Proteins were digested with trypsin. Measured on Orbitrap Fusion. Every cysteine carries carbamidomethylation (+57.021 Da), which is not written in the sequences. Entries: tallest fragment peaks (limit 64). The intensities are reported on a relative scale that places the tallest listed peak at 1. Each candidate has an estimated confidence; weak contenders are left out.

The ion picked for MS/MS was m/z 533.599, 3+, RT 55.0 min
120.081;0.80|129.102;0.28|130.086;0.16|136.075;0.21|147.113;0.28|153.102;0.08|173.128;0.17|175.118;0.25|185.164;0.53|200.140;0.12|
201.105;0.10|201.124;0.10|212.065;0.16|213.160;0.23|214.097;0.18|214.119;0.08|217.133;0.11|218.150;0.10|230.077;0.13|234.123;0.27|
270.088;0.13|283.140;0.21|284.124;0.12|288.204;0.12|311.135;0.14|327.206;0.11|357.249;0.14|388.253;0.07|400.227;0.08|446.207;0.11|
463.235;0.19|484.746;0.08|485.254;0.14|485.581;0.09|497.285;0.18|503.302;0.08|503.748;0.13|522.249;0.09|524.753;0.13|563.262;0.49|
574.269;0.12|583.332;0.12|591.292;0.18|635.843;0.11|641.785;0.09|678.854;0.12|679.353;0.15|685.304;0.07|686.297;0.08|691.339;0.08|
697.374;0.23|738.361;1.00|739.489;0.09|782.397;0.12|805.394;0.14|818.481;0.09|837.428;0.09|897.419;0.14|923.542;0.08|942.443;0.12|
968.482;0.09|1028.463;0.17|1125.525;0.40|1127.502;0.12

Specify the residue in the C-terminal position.
That is lysine (K).

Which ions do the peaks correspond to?
147.113 y1
357.249 y3
782.397 y7
897.419 y8
1028.463 y9
1125.525 y10
563.262 y10++
213.160 b2
327.206 b3
129.102 y1-H2O
130.086 y1-NH3
685.304 y12-NH3++
185.164 a2
120.081 immonium F

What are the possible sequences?
LVNFPMDGHACPLK
Match confidence: secure